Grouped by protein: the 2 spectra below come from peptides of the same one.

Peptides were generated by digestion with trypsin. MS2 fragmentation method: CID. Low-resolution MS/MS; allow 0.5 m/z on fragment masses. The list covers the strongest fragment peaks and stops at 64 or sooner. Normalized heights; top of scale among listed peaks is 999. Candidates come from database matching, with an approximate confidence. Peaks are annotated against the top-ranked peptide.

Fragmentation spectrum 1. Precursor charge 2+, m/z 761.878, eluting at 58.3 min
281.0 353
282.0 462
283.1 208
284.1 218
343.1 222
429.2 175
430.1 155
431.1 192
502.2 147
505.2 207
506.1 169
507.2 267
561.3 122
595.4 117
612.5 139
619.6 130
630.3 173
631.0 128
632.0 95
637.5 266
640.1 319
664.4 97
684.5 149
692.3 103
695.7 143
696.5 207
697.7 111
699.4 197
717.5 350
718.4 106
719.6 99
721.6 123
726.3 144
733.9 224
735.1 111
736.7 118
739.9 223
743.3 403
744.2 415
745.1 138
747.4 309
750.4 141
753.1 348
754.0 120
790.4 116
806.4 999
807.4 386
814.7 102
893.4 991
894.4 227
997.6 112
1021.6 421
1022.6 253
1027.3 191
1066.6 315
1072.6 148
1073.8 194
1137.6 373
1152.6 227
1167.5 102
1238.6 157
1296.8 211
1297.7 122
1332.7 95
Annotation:
mz,ion
507.2,y4
806.4,y7 +PMA
893.4,y8 +S
1021.6,y9 +Q
1152.6,y10 +M
1296.8,y12 +GS
284.1,b3 +LLG
502.2,b5 +SM
630.3,b6 +Q
717.5,b7 +S
561.3,y5-NH3
692.3,y6-NH3
612.5,b6-H2O
699.4,b7-H2O
753.1,precursor-H2O²⁺
718.4,b7+i
807.4,y7+i
894.4,y8+i
1022.6,y9+i
1297.7,y12+i
Likeliest peptide: LLGSMQSPMANFAR
P(correct): 0.99

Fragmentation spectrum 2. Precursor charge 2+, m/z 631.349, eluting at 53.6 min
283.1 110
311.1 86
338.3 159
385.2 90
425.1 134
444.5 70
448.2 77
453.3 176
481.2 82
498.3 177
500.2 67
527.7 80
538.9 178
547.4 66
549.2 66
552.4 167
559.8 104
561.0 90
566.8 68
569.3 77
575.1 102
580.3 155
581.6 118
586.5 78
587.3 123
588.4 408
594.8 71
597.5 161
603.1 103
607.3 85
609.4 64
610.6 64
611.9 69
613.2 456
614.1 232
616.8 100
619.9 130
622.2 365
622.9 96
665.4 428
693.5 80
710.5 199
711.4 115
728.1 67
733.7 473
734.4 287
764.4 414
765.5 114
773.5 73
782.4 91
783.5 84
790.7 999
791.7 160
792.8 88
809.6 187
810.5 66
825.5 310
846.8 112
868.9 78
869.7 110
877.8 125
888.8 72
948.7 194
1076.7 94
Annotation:
mz,ion
338.3,y2 +YR
453.3,y3 +D
552.4,y4 +V
665.4,y5 +L
764.4,y6 +V
948.7,y8 +AL
1076.7,y9 +Q
538.9,y9²⁺
385.2,b4
498.3,b5 +L
597.5,b6 +V
710.5,b7 +L
809.6,b8 +V
693.5,b7-NH3
622.2,precursor-H2O²⁺
711.4,b7+i
765.5,y6+i
810.5,b8+i
Likeliest peptide: NAQALVLVDYR
P(correct): 0.99

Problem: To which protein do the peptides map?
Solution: Large ribosomal subunit protein uL10 (rplJ, A0A1M5ZS48, Butyrivibrio fibrisolvens).

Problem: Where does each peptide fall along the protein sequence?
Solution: NAQALVLVDYR (20-30), LLGSMQSPMANFAR (138-151).

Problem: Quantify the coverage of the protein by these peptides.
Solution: The peptides include 25 of the 184 residues of the protein (14%).